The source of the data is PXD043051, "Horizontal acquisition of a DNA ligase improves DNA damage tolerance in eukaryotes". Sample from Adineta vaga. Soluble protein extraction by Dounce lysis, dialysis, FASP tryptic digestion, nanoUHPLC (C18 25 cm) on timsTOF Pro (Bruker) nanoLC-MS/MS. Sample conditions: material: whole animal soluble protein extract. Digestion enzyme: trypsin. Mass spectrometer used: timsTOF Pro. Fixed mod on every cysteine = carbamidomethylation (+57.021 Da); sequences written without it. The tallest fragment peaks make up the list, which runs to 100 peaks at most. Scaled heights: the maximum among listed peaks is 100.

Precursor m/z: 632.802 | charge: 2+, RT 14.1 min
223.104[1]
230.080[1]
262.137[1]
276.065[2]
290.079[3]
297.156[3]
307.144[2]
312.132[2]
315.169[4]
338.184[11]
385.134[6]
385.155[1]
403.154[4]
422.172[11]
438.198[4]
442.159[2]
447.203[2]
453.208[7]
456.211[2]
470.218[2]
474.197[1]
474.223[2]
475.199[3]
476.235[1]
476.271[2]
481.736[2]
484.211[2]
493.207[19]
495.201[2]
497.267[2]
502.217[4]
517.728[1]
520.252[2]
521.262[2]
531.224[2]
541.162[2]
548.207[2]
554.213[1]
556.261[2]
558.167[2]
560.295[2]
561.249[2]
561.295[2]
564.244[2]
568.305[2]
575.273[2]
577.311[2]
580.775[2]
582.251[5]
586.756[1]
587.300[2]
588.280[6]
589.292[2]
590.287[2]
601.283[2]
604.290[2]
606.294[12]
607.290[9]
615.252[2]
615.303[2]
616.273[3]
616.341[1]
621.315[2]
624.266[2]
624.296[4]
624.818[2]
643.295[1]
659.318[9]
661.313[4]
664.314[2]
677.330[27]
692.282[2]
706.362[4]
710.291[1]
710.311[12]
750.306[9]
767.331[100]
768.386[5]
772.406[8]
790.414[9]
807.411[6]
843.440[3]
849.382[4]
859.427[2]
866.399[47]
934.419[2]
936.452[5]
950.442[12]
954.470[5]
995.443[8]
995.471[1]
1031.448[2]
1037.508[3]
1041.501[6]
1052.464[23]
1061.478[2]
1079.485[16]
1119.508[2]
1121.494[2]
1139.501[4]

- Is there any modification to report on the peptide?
  No modification to report.

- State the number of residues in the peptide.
  11 residues in total.

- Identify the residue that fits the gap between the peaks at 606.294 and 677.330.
  The observed gap, 71.036, agrees with the residue mass of alanine (A), 71.037.

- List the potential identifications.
  #1 GKECIAIACDK (confidence 99%)

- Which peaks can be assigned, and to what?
  y6 677.330
y4 493.207
y9 1079.485
y8 950.442
y5 606.294
y3 422.172
b6 659.318
y7 790.414
b7 772.406
b5 588.280
b3 315.169
precursor-NH3^2 624.296
b8 843.440
b3-H2O 297.156
b4 475.199
y9-H2O 1061.478
y10^2 604.290
a4 447.203
y2 262.137

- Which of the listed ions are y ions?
  y2, y3, y4, y5, y6, y7, y8, y9 and y10.

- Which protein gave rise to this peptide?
  Proteasome subunit beta (EDS130_LOCUS26658, A0A815BXE6, Adineta ricciae), residues 18 to 28 (other genes whose proteins hold it: 1).